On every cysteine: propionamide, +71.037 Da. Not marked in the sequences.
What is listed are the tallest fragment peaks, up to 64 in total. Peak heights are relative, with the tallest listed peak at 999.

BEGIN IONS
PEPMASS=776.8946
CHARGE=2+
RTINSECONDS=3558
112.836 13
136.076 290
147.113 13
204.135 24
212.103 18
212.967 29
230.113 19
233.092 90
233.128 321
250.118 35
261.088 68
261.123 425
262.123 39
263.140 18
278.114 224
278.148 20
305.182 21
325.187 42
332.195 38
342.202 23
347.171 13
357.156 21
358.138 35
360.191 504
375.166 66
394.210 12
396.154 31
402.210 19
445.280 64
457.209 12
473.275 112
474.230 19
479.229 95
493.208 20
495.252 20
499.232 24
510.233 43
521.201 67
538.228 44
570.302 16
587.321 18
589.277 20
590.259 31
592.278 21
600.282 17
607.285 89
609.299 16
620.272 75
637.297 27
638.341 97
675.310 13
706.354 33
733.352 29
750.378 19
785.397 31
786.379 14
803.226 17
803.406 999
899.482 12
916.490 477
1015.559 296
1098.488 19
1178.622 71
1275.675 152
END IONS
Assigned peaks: y1 +K (147.11) | y2 +G (204.14) | y3 +T (305.18) | y4 +C (479.23) | y5 +Q (607.29) | y6 +V (706.35) | y7 +P (803.41) | y7 2+ (402.21) | y8 +L (916.49) | y9 +V (1015.56) | y10 +Y (1178.62) | y11 +P (1275.68) | y11 2+ (638.34) | b2 +YN (278.11) | b3 +P (375.17) | b4 +Y (538.23) | b5 +V (637.30) | b6 +L (750.38) | y5-H2O (589.28) | y5-NH3 (590.26) | y7-H2O (785.40) | y7-NH3 (786.38) | b2-NH3 (261.09) | b3-H2O (357.16) | b3-NH3 (358.14) | b4-NH3 (521.20) | b5-NH3 (620.27) | b6-NH3 (733.35) | a2 (250.12) | a3 (347.17) | a4 (510.23) | a5 (609.30) | int(NP) (212.10) | int(PY-CO) (233.13) | int(PY) (261.12) | int(YV) (263.14) | int(PVQ) (325.19) | int(PYV) (360.19) | int(PYVL) (473.28) | int(PVQC) (499.23) | int(PVQCT) (600.28) | immonium Y (136.08)
Assignment: YNPYVLPVQCTGK (99%)
Modifications: only the fixed ones
Chemical formula: C71H109N17O20S
Calculated mass: 1551.7756 Da
Precursor mass error: -0.6 ppm
Share of listed intensity explained: 90%
Cleavages seen: 11 of 12
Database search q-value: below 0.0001
Observed mass: 1551.775 Da
Residues the ladder does not order: Y1-N2

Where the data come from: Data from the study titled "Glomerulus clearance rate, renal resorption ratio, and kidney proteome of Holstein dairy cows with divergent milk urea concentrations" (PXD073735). Taxonomy: Bos taurus. Experimental condition: strain: German Holstein; material: kidney cortex and medulla; medium: total mixed ration, 15% crude protein. Peptides were generated by digestion with trypsin. The data come from Q Exactive HF.